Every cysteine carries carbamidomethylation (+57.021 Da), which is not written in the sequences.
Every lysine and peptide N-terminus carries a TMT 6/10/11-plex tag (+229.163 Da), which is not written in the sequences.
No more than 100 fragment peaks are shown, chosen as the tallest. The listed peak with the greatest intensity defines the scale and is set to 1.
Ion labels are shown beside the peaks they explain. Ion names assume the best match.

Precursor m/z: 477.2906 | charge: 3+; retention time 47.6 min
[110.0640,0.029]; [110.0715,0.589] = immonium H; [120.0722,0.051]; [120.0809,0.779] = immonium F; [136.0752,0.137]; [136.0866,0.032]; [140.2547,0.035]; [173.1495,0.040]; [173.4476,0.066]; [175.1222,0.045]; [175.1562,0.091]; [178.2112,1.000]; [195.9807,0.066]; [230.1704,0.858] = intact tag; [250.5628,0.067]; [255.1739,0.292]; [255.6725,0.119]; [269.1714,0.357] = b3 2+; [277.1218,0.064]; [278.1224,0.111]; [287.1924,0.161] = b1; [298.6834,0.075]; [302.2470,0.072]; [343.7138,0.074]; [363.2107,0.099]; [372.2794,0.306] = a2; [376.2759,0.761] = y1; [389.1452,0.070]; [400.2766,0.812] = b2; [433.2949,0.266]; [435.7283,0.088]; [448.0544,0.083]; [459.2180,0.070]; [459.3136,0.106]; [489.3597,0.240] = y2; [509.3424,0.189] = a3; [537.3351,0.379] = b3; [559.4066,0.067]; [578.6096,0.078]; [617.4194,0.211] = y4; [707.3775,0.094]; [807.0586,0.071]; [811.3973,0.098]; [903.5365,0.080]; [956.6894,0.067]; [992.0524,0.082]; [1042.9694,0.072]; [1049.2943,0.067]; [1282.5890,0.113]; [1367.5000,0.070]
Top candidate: GLHFEGALK 99%
Modifications: only the fixed ones
Elemental formula: C61[13C]8H110N14[15N]2O16
Error: +0.3 ppm
Intensity explained: 57%
Bonds covered: 6 of 8
Protein's organism: Mus musculus
Residues whose order the peaks leave open: F4-E5, G6-A7

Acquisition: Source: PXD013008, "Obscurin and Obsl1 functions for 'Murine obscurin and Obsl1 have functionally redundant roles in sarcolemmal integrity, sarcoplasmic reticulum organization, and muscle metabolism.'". The sample was taken from Mus musculus. Conditions of this sample: run type: fraction series; material: tibialis anterior muscle. Proteolytic enzyme: trypsin. For these measurements the instrument was LTQ Orbitrap Elite and fragmentation was done by HCD.